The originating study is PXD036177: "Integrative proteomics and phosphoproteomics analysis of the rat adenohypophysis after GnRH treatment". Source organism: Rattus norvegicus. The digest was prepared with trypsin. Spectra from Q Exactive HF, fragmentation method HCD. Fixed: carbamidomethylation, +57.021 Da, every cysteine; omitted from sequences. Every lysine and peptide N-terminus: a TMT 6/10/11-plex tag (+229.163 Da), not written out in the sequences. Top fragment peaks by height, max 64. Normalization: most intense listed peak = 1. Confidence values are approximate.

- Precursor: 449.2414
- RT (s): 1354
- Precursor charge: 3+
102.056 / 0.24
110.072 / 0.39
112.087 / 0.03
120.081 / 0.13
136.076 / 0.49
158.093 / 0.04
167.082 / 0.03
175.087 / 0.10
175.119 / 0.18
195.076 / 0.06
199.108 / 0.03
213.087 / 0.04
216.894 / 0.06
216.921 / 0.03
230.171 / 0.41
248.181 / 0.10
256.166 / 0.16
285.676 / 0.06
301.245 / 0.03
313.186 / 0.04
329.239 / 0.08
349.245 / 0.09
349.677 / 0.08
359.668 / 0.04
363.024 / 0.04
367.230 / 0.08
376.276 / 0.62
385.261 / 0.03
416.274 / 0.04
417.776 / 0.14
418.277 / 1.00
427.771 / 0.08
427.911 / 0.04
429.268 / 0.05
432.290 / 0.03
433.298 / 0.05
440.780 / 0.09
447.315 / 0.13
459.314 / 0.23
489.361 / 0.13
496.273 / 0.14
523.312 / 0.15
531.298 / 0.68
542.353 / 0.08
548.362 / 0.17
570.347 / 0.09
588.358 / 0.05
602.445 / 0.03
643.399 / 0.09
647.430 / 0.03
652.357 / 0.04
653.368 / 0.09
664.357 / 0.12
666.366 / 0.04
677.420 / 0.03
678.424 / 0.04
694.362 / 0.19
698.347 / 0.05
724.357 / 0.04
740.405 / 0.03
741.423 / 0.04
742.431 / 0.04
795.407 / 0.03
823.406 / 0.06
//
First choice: VSDYEM[Oxidation]K - 99%
Modified residues: oxidation on M6
Bond coverage: 6 of 6
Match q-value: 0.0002
From protein: Proliferating cell nuclear antigen (Pcna, P04961)
Species: Rattus norvegicus
Assignments: 376.276 -> y1 +K, 523.312 -> y2 +M[Oxidation], 652.357 -> y3 +E, 329.239 -> b1 +V, 416.274 -> b2 +S, 531.298 -> b3 +D, 694.362 -> b4 +Y, 823.406 -> b5 +E, 459.314 -> y2-CH4SO, 588.358 -> y3-CH4SO, 301.245 -> a1, 666.366 -> a4, 795.407 -> a5, 427.911 -> precursor-CH4SO^3+, 102.056 -> imm(E), 136.076 -> imm(Y), 230.171 -> whole tag